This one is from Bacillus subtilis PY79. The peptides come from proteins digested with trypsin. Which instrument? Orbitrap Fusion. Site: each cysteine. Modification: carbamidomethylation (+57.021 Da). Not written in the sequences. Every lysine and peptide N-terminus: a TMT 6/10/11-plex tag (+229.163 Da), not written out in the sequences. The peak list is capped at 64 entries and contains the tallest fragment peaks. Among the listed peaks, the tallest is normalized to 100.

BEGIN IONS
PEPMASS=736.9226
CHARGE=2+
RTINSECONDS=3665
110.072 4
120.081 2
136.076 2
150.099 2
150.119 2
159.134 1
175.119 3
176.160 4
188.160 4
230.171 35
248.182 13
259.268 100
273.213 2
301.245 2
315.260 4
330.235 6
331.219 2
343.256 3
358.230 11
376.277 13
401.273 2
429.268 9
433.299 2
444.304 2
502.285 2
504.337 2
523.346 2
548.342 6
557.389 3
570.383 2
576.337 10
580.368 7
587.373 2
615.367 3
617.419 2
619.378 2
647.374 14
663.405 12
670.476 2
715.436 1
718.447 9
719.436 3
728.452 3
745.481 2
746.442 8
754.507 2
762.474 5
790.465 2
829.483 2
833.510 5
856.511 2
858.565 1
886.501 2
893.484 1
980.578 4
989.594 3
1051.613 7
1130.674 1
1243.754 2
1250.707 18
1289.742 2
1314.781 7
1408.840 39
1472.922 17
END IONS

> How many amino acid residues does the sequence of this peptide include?
Peptide length = 9 residues.

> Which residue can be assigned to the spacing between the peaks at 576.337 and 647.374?
The separation is 71.037, consistent with alanine (A) at residue mass 71.037.

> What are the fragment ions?
y1 +K at 376.277, y2 +F at 523.346, y3 +G at 580.368, b1 +Q at 358.230, b2 +A at 429.268, b3 +F at 576.337, b4 +A at 647.374, b5 +V at 746.442, b6 +M[Oxidation] at 893.484, y4-64 at 663.405, y5-64 at 762.474, y6-64 at 833.510, y7-64 at 980.578, y8-64 at 1051.613, b6-64 at 829.483, b7-64 at 886.501, a1 at 330.235, a2 at 401.273, a3 at 548.342, a4 at 619.378, a5 at 718.447, imm F at 120.081, cleaved tag at 230.171

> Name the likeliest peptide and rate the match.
{"QAFAVM[Oxidation]GFK": "99%"}

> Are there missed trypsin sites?
No.

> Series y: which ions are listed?
y1, y2 and y3.

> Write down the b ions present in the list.
b1, b2, b3, b4, b5 and b6.

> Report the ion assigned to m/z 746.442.
The ion b5 accounts for m/z 746.442: the first 5 residues (QAFAV), charge 1+.